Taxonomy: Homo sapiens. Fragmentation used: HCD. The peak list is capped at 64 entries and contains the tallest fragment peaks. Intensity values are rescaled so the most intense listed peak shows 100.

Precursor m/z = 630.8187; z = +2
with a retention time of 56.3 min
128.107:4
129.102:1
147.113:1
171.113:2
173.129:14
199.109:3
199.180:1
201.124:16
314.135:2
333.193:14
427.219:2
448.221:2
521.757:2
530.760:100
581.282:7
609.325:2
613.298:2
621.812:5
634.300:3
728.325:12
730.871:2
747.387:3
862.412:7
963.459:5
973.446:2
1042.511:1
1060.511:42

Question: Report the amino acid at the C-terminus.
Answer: K = lysine.

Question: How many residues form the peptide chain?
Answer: It has 10 residues.

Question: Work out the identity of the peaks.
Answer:
  147.113 y1 +K
  333.193 y2 +W
  448.221 y3 +D
  634.300 y4 +W
  747.387 y5 +L
  862.412 y6 +D
  963.459 y7 +T
  1060.511 y8 +P
  530.760 y8++
  581.282 y9++ +T
  201.124 b2 +VT
  129.102 y1-H2O
  1042.511 y8-H2O
  521.757 y8-H2O++
  609.325 b6-H2O
  173.129 a2
  621.812 parent-H2O++
  171.113 TP-CO internal
  199.109 TP internal
  314.135 PTD internal
  427.219 PTDL internal
  613.298 PTDLW internal
  728.325 PTDLWD internal

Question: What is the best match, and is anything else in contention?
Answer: VTPTDLWDWK (high)

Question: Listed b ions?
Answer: b2.

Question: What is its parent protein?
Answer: Ribonucleoside-diphosphate reductase large subunit (RRM1, P23921), residues 573 to 582.

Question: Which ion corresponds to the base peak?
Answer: Peak at m/z 530.760, assigned y8++: the last 8 residues (PTDLWDWK), charge 2+.

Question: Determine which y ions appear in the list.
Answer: y1, y2, y3, y4, y5, y6, y7, y8 and y9.